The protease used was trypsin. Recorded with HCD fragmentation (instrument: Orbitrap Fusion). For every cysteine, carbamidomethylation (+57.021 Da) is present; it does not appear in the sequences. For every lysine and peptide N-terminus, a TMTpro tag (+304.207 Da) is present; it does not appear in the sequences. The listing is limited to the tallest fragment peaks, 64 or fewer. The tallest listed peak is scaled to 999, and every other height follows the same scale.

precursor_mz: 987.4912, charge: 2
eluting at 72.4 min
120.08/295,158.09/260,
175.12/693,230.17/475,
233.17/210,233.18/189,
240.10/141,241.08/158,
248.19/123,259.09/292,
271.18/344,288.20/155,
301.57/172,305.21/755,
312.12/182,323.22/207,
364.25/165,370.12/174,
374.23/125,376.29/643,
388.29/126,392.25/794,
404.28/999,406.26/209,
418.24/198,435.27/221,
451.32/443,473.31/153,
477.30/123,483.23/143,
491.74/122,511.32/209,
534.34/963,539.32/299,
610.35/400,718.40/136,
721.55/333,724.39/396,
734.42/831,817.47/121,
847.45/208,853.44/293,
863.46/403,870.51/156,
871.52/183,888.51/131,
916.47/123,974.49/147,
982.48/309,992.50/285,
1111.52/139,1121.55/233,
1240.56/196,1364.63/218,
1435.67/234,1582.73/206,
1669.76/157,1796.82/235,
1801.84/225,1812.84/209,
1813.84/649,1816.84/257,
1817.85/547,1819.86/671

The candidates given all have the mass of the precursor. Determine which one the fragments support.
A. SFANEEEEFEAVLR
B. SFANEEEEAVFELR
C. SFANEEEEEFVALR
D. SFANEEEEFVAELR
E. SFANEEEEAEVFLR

Option: E; peptide: SFANEEEEAEVFLR.

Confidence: 99%
Peak labels:
175.12	y1+
288.20	y2+
435.27	y3+
534.34	y4+
734.42	y6+
863.46	y7+
992.50	y8+
1121.55	y9+
1364.63	y11+
1435.67	y12+
1582.73	y13+
392.25	b1+
539.32	b2+
610.35	b3+
724.39	b4+
853.44	b5+
982.48	b6+
1111.52	b7+
1240.56	b8+
158.09	y1-NH3+
271.18	y2-NH3+
418.24	y3-NH3+
974.49	y8-H2O+
1669.76	b12-NH3+
364.25	a1+
511.32	a2+
241.08	int EE-H2O
259.09	int EE
120.08	imm F
305.21	intact tag